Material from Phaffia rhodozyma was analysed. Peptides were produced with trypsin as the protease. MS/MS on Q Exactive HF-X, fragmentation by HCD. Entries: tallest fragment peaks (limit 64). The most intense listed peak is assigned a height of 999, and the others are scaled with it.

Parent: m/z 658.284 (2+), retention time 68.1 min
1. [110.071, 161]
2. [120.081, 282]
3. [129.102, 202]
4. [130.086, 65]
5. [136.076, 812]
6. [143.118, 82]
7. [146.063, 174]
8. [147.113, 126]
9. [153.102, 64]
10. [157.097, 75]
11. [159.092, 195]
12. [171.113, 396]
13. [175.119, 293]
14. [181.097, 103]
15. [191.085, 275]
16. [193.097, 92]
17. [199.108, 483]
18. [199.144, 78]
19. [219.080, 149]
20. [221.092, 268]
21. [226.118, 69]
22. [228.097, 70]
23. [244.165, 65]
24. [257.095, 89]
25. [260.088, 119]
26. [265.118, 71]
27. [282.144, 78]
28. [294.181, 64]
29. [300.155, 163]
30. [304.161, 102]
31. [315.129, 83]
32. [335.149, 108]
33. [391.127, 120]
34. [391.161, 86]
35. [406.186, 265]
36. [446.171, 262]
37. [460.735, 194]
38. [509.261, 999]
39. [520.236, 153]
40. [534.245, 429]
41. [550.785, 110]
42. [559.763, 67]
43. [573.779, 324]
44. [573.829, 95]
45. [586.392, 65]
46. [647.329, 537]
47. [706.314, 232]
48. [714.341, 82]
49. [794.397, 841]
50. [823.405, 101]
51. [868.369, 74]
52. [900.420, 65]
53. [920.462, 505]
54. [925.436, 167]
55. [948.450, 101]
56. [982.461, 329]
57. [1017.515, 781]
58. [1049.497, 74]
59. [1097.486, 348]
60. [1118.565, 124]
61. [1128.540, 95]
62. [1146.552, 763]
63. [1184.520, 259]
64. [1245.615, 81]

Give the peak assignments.
* 175.119 = y1
* 335.149 = y2
* 406.186 = y3
* 534.245 = y4
* 647.329 = y5
* 794.397 = y6
* 925.436 = y7
* 982.461 = y8
* 1097.486 = y9
* 1184.520 = y10
* 219.080 = b2
* 391.127 = b4
* 191.085 = a2
* 260.088 = int(SDG)
* 120.081 = F immonium

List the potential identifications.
{"MSDGMFLQAC[+57.0215]R": "99%"}
Probably co-isolated: TPTPPGQWTGFK/2 at m/z 658.84, with y1 147.113, b2 199.108, y2 294.181, b3 300.155, y7 823.405, y8 920.462, y9 1017.515, y10 1118.565